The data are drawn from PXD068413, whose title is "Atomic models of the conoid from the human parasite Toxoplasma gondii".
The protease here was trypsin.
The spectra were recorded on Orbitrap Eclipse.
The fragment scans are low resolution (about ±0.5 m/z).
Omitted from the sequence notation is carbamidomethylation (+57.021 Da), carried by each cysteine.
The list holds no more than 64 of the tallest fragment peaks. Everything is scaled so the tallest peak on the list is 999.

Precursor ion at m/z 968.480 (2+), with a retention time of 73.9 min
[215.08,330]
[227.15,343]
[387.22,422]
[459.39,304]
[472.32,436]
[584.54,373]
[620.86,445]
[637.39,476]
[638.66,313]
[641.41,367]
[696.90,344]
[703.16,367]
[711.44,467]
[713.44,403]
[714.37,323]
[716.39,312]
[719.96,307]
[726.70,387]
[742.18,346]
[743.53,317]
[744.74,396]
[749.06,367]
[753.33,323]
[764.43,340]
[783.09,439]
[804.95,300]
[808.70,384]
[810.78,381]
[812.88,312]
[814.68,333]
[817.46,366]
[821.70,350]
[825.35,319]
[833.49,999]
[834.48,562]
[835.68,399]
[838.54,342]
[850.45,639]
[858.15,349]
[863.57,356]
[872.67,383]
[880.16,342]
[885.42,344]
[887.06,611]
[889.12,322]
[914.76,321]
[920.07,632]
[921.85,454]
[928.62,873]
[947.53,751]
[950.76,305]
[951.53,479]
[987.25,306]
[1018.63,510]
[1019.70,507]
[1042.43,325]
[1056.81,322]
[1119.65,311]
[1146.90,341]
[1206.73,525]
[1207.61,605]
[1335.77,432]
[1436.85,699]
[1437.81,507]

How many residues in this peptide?
18 residues long.

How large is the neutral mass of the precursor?
That works out to 1934.945 Da: (m/z − 1.00728) × 2.

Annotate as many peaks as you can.
y5+ 637.39, y7+ 833.49, y8+ 947.53, y9+ 1018.63, y10+ 1119.65, y11+ 1206.73, y12+ 1335.77, y13+ 1436.85, b4+ 387.22, b8+ 817.46, y7+ isotope 834.48, y13+ isotope 1437.81

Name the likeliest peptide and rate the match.
EISGLTESTANPVFDVEK, very high

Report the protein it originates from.
Beta-hydroxyacyl-acyl carrier protein dehydratase (FABZ) (TGME49_321570, A0A125YY88), residues 75 to 92.

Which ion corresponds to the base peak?
The peak at m/z 833.49 comes from y7+, that is, the last 7 residues (PVFDVEK), charge 1+.